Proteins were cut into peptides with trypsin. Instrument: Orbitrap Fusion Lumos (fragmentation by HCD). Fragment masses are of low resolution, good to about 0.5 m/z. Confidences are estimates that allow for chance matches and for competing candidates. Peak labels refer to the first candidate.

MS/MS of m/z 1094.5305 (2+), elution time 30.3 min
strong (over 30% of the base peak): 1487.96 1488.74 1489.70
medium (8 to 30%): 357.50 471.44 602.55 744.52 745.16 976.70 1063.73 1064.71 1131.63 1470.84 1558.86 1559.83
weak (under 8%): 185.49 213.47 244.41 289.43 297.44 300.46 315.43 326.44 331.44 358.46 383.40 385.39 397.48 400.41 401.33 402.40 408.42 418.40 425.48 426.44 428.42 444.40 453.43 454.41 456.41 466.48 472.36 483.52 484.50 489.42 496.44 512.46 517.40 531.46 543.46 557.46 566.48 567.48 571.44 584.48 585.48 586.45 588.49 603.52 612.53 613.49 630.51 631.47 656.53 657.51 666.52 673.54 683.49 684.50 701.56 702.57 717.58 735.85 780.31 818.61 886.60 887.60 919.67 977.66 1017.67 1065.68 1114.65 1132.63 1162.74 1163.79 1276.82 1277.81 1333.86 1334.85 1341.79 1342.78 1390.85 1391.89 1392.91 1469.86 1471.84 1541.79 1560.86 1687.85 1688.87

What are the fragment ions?
y3 +PIK	357.50
y4 +N	471.44
y5 +M	602.55
y6 +D	717.58
y7 +T	818.61
y8 +T	919.67
y9 +G	976.70
y10 +S	1063.73
y11 +V	1162.74
y12 +N	1276.82
y13 +G	1333.86
y14 +G	1390.85
y15 +P	1487.96
y15^2+	744.52
y16 +A	1558.86
b2 +LV	213.47
b3 +S	300.46
b6 +SNE	630.51
b7 +A	701.56
y4-H2O	453.43
y4-NH3	454.41
y5-H2O	584.48
y5-NH3	585.48
y15-H2O	1469.86
y15-NH3	1470.84
b5-H2O	483.52
b5-NH3	484.50
b6-H2O	612.53
b6-NH3	613.49
b7-H2O	683.49
b7-NH3	684.50
a7	673.54
y3 M+1	358.46
y5-NH3 M+1	586.45
y5 M+1	603.52
b6 M+1	631.47
b7 M+1	702.57
y9 M+1	977.66
y10 M+1	1064.71
y11 M+1	1163.79
y12 M+1	1277.81
y13 M+1	1334.85
y14 M+1	1391.89
y16 M+1	1559.83

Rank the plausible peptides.
LVSSNEAPGGNVSGTTDMNPIK
Confidence: 0.99
Could also be: n/a

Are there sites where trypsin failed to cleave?
The peptide contains none.

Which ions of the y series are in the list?
y3, y4, y5, y6, y7, y8, y9, y10, y11, y12, y13, y14, y15 and y16.